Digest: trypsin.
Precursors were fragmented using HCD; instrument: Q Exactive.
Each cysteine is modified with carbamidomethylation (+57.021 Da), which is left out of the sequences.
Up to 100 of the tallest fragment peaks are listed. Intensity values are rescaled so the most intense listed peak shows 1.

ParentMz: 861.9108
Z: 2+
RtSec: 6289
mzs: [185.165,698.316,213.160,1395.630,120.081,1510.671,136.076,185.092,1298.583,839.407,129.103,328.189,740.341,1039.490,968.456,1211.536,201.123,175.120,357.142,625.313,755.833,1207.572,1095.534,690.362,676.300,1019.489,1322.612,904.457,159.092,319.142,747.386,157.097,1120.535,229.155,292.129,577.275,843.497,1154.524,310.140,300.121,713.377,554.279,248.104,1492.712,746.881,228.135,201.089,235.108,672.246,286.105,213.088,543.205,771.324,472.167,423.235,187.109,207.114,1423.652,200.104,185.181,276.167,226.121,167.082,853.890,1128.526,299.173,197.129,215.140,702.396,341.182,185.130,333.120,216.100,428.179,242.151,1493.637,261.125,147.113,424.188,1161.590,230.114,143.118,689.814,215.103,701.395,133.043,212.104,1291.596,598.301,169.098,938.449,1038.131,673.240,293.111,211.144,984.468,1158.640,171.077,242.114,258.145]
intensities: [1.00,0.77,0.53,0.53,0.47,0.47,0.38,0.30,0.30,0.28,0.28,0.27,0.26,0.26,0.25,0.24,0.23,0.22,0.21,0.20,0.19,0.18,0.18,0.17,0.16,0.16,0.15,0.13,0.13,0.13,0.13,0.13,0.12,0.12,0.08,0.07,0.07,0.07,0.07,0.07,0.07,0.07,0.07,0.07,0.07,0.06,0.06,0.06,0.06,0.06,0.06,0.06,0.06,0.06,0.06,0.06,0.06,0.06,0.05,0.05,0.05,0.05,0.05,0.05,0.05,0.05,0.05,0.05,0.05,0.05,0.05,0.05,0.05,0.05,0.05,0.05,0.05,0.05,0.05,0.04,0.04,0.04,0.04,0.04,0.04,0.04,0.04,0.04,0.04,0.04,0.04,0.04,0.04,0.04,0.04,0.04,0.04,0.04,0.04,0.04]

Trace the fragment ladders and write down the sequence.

The uncharged mass of the precursor at m/z 861.9108 (2+) is 1721.807 Da.

From the C-terminus, the y series, with water plus one proton (19.018) as its origin:
y1 175.120: +156.102 = R
y2 276.167: +101.047 = T
y3 423.235: +147.068 = F
y4 554.279: +131.044 = M
y5 625.313: +71.034 = A
y6 740.341: +115.028 = D
y7 839.407: +99.066 = V
y8 968.456: +129.049 = E
y9 1039.490: +71.034 = A
y10 1154.524: +115.034 = D
y11 1211.536: +57.012 = G
y12 1298.583: +87.047 = S
y13 1395.630: +97.047 = P
y14 1510.671: +115.041 = D
Intact peptide (MH+) less the final y ion: 212.14 = a gap (could be L/I + V, in either order)

Reading the b ions from the N-terminus, with a proton (1.007) as the start:
b2 213.160: +212.153 = a gap (could be L/I + V, in either order)
b3 328.189: +115.029 = D

Reading, N- to C-terminus: (212.153 Da)DPSGDAEVDAMFTR (unresolved stretches are given as masses).

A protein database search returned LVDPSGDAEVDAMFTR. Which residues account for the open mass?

The gap of 212.153 is LV, calculated 212.152.
Calculated mass 1721.793 Da; observed 1721.807 Da.

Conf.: high
Labelled peaks: a2 at 185.165 | y13^2+ at 698.316 | b2 at 213.160 | y13 at 1395.630 | F immonium at 120.081 | y14 at 1510.671 | internal PS at 185.092 | y12 at 1298.583 | y7 at 839.407 | b3 at 328.189 | y6 at 740.341 | y9 at 1039.490 | y8 at 968.456 | y11 at 1211.536 | y1 at 175.120 | internal DPSG at 357.142 | y5 at 625.313 | y14^2+ at 755.833 | internal PS-28 at 157.097 | y10 at 1154.524 | internal DPS at 300.121 | y4 at 554.279 | internal AE at 201.089 | internal DP at 213.088 | y3 at 423.235 | internal VD-28 at 187.109 | y2 at 276.167 | internal PS-18 at 167.082 | internal PSGDA at 428.179 | y14-17 at 1493.637 | y13-17^2+ at 689.814 | internal VD at 215.103 | internal PSG at 242.114